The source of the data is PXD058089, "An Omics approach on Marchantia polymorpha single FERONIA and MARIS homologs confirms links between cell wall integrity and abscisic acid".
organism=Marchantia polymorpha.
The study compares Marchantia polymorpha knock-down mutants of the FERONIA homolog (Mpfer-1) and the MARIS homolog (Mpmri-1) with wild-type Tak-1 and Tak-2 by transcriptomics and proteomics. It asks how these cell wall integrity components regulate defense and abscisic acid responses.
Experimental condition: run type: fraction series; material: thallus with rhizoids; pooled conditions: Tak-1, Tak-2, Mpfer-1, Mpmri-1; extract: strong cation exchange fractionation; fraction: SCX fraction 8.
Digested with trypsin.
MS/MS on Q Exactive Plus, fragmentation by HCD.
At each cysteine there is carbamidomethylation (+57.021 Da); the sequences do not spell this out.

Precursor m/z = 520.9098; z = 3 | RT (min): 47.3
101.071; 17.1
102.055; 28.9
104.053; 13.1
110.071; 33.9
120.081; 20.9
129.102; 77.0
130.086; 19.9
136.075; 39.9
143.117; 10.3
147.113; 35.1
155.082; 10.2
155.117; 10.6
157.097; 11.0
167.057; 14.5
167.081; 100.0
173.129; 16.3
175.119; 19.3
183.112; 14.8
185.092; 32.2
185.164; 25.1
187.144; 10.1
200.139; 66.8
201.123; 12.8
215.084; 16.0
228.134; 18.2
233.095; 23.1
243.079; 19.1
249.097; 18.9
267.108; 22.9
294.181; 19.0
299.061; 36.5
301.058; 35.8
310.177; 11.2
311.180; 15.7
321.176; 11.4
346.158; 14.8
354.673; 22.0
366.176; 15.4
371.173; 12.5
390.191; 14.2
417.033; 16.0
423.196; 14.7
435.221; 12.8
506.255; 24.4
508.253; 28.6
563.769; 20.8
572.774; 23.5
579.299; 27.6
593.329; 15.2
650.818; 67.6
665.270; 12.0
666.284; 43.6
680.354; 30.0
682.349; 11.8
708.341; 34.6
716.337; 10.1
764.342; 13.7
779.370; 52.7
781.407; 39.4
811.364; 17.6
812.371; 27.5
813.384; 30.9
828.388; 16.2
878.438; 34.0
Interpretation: EMGVEHVICANSSK
Conf.: confident
Modified residues: only the fixed ones
Elemental formula: C63H105N19O23S2
Mass error: +0.2 ppm
Share of listed intensity explained: 41%
Protein match: Uncharacterized protein (AXG93_1626s1070, A0A176W7N7)
Residues: 232-245
Species: Marchantia polymorpha
Order not shown by the fragments: G3-V4
What each peak is:
101.071; 17.1 "unknown"
102.055; 28.9 "a1"
104.053; 13.1 "imm. M"
110.071; 33.9 "imm. H"
120.081; 20.9 "unknown"
129.102; 77.0 "y1-H2O"
130.086; 19.9 "y1-NH3"
136.075; 39.9 "unknown"
143.117; 10.3 "unknown"
147.113; 35.1 "y1"
155.082; 10.2 "unknown"
155.117; 10.6 "unknown"
157.097; 11.0 "unknown"
167.057; 14.5 "unknown"
167.081; 100.0 "unknown"
173.129; 16.3 "unknown"
175.119; 19.3 "unknown"
183.112; 14.8 "unknown"
185.092; 32.2 "unknown"
185.164; 25.1 "unknown"
187.144; 10.1 "unknown"
200.139; 66.8 "unknown"
201.123; 12.8 "unknown"
215.084; 16.0 "unknown"
228.134; 18.2 "unknown"
233.095; 23.1 "a2"
243.079; 19.1 "b2-H2O"
249.097; 18.9 "unknown"
267.108; 22.9 "unknown"
294.181; 19.0 "unknown"
299.061; 36.5 "unknown"
301.058; 35.8 "unknown"
310.177; 11.2 "unknown"
311.180; 15.7 "unknown"
321.176; 11.4 "y3"
346.158; 14.8 "unknown"
354.673; 22.0 "unknown"
366.176; 15.4 "int VEH"
371.173; 12.5 "unknown"
390.191; 14.2 "y7²⁺"
417.033; 16.0 "unknown"
423.196; 14.7 "int GVEH"
435.221; 12.8 "y4"
506.255; 24.4 "y5"
508.253; 28.6 "y9²⁺"
563.769; 20.8 "y10-H2O²⁺"
572.774; 23.5 "y10²⁺"
579.299; 27.6 "unknown"
593.329; 15.2 "unknown"
650.818; 67.6 "y12²⁺"
665.270; 12.0 "b6-H2O"
666.284; 43.6 "y6"
680.354; 30.0 "unknown"
682.349; 11.8 "unknown"
708.341; 34.6 "unknown"
716.337; 10.1 "y13²⁺"
764.342; 13.7 "b7-H2O"
779.370; 52.7 "y7"
781.407; 39.4 "unknown"
811.364; 17.6 "unknown"
812.371; 27.5 "unknown"
813.384; 30.9 "unknown"
828.388; 16.2 "unknown"
878.438; 34.0 "y8"
Probable second peptide in the scan: GPRPGNEATSADIFK [z=3] - 155.082 = b2, 294.181 = y2, 311.180 = b3, 579.299 = b6, 593.329 = y5, 708.341 = b7, 781.407 = y7